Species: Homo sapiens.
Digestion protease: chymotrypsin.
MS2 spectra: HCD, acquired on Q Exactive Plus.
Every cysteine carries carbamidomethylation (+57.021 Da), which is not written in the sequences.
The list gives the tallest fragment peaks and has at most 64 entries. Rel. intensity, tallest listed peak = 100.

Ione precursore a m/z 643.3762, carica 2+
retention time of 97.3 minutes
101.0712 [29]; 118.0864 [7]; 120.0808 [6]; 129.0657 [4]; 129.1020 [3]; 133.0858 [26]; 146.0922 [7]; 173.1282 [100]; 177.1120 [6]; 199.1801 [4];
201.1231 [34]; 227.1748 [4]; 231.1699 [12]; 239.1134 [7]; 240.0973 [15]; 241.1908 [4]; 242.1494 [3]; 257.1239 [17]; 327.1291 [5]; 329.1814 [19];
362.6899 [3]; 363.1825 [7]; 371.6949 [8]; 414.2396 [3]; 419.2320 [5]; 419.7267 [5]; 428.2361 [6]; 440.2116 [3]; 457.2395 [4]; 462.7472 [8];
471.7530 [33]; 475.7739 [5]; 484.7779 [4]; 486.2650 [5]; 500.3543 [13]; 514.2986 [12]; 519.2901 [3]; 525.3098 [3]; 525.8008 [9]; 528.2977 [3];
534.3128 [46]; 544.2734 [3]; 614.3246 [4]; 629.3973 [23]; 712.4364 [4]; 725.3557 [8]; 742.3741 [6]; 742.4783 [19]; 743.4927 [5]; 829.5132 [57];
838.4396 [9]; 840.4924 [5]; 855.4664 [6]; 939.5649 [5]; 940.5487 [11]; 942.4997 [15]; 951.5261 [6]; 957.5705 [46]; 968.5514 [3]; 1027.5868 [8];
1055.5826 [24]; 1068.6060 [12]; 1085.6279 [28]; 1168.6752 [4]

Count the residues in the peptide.
It has 11 residues.

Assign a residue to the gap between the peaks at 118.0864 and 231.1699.
That is a gap of 113.0835, so it matches leucine or isoleucine (L/I) (residue mass 113.0841).

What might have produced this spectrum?
#1 SIQQSIERLLV - 99%

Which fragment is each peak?
mz,ion
118.0864,y1
231.1699,y2
500.3543,y4
629.3973,y5
742.4783,y6
829.5132,y7
957.5705,y8
1085.6279,y9
201.1231,b2
329.1814,b3
457.2395,b4
544.2734,b5
942.4997,b8
471.7530,b8^2
1055.5826,b9
528.2977,b9^2
1168.6752,b10
939.5649,y8-H2O
940.5487,y8-NH3
1068.6060,y9-NH3
534.3128,y9-H2O^2
440.2116,b4-NH3
462.7472,b8-H2O^2
519.2901,b9-H2O^2
173.1282,a2
1027.5868,a9
199.1801,int(LL-CO)
227.1748,int(LL)
242.1494,int(IQ)
257.1239,int(QQ)
486.2650,int(SIER)
101.0712,Imm-Q

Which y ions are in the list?
y1, y2, y4, y5, y6, y7, y8 and y9.

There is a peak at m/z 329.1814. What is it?
The signal at m/z 329.1814 corresponds to b3, namely the first 3 residues (SIQ), charge 1+.

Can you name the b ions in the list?
b2, b3, b4, b5, b8, b9 and b10.